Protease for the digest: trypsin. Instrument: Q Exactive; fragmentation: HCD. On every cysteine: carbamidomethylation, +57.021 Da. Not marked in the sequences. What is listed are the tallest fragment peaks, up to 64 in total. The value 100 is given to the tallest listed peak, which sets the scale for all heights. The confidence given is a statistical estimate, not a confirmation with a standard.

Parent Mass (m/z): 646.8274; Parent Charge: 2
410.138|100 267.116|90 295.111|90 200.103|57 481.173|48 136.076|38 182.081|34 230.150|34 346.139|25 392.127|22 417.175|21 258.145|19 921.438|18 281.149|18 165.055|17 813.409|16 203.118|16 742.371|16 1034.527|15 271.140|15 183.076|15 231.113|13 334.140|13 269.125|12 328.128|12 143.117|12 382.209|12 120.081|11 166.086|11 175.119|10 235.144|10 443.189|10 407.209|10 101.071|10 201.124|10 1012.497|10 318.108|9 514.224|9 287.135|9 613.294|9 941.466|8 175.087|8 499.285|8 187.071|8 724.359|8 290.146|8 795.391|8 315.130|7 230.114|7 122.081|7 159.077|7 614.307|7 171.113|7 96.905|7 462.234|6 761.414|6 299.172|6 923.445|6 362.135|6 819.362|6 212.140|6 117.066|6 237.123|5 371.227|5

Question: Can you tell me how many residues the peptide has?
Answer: Its length is 13 residues.

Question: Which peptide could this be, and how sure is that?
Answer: ADTLVNGAAQAVY (prob. 0.99)

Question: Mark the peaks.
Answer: y1 (182.081); y2 (281.149); b2 (187.071); b6 (614.307); b8 (742.371); b9 (813.409); b10 (941.466); b11 (1012.497); y4-H2O (462.234); b8-H2O (724.359); b9-H2O (795.391); a2 (159.077); imm(Q) (101.071); imm(Y) (136.076)

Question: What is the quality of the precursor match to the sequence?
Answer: Calc. m/z 646.8277, error -0.5 ppm.

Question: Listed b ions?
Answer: b2, b6, b8, b9, b10 and b11.